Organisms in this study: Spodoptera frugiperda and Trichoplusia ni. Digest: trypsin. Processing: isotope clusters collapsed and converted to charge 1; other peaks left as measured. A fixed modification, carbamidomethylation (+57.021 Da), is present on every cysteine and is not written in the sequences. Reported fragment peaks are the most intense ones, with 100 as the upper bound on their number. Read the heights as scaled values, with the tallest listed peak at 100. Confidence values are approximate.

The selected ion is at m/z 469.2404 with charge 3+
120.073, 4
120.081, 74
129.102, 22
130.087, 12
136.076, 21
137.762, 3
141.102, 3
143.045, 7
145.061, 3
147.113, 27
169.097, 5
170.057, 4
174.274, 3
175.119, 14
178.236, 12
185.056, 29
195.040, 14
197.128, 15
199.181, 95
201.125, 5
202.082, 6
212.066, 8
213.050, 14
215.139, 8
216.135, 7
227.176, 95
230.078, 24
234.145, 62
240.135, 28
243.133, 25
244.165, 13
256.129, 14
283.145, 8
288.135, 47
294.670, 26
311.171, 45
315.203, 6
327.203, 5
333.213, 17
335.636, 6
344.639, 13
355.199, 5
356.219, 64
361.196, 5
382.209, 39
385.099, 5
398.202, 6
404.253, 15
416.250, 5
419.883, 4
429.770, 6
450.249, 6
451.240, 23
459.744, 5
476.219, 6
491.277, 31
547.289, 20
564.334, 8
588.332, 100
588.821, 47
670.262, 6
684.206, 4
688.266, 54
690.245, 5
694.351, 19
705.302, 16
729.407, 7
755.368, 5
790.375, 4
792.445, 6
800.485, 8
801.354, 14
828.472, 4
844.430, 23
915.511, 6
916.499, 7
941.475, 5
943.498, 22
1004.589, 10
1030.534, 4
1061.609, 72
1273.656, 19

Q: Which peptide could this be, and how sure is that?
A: DNDGFRIPSAVSK
P(correct): 99%
Other contenders: -

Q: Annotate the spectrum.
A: 588.332 [y6], 120.081 [F immonium], 1061.609 [y10], 234.145 [y2], 688.266 [b6-NH3], 588.821 [y11^2], 491.277 [y5], 147.113 [y1], 294.670 [y6^2], 230.078 [b2], 129.102 [y1-H2O], 1273.656 [y12-NH3], 333.213 [y3], 705.302 [b6], 404.253 [y4], 256.129 [internal PSA], 801.354 [b7-NH3], 213.050 [b2-NH3], 344.639 [b6-NH3^2], 130.087 [y1-NH3], 1004.589 [y9], 212.066 [b2-H2O], 216.135 [y2-H2O], 202.082 [a2], 315.203 [y3-H2O], 355.199 [internal PSAV], 385.099 [b4-NH3], 361.196 [internal GFR]

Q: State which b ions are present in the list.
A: b2 and b6.

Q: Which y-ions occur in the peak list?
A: y1, y2, y3, y4, y5, y6, y9, y10 and y11.